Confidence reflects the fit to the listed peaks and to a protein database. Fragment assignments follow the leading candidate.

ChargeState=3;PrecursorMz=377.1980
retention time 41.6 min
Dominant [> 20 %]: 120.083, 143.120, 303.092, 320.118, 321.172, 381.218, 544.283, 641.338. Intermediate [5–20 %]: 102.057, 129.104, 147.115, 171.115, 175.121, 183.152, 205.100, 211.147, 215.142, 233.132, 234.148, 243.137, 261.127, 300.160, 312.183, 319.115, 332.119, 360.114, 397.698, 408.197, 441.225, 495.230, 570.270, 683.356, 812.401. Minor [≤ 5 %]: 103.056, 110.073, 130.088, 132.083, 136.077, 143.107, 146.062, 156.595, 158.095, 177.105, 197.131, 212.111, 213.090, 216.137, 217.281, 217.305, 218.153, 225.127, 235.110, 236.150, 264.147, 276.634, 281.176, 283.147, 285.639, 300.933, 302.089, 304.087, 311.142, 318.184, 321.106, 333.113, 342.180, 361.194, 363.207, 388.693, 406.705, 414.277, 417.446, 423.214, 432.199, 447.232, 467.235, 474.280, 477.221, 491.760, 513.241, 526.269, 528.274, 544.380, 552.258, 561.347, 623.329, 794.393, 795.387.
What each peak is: y1+ = 175.121; y2+ = 312.183; y2++ = 156.595; y3+ = 441.225; y4+ = 570.270; y4++ = 285.639; y5+ = 683.356; y5++ = 342.180; y6+ = 812.401; y6++ = 406.705; y8++ = 491.760; b2+ = 205.100; b3+ = 318.184; b4+ = 447.232; y1-NH3+ = 158.095; y3-H2O+ = 423.214; y3-H2O++ = 212.111; y4-H2O+ = 552.258; y4-H2O++ = 276.634; y6-H2O+ = 794.393; y6-H2O++ = 397.698; a2+ = 177.105; int GIE = 300.160; imm. E = 102.057; imm. H = 110.073; imm. F = 120.083
Shortlist: {"FGIEIEEHR": "near certain, 99%"}
Modifications: none
Elemental formula: C50H76N14O16
Monoisotopic mass: 1128.5564 Da
Bonds covered: 8 of 8
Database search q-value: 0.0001
Neutral mass: 1128.572 Da
Residues the ladder does not order: none

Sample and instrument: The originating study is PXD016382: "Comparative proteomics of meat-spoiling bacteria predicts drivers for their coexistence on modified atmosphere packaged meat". Conditions of this sample: material: bacterial cells; medium: meat simulation medium; time: exponential growth phase. Proteolytic enzyme: trypsin. Spectra were recorded on Q Exactive HF-X using HCD fragmentation.